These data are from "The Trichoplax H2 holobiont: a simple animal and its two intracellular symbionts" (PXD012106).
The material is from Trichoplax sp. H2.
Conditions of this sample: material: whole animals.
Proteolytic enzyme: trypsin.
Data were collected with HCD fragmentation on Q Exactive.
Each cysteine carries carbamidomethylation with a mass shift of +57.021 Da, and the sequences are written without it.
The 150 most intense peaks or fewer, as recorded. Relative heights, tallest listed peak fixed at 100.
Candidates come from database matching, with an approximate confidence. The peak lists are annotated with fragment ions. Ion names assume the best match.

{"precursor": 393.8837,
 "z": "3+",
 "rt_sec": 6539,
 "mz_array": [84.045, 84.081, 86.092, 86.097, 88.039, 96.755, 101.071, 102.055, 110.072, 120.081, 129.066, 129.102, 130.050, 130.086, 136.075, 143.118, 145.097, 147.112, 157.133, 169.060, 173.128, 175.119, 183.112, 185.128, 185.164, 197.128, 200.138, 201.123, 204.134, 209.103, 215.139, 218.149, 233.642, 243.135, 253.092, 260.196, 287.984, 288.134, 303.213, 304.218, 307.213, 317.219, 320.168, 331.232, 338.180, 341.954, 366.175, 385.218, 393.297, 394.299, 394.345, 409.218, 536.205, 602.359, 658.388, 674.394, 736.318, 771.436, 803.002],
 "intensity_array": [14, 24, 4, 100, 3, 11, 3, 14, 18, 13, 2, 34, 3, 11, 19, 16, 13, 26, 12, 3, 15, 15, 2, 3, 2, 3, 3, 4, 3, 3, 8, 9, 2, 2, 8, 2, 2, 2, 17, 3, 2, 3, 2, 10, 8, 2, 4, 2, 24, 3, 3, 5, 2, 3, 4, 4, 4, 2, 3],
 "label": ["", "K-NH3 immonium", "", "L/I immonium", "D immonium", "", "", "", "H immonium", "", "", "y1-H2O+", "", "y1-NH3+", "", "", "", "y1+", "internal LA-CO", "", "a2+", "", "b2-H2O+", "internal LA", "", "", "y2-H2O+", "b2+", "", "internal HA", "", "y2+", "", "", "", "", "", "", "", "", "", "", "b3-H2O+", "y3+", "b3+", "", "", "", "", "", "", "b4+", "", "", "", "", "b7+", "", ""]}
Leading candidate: TVHAPDDLLAK [0.99]
Elemental formula: C52H86N14O17
Theoretical neutral mass: 1178.6295 Da
Precursor error: -0.2 ppm
Share of listed intensity explained: 55%
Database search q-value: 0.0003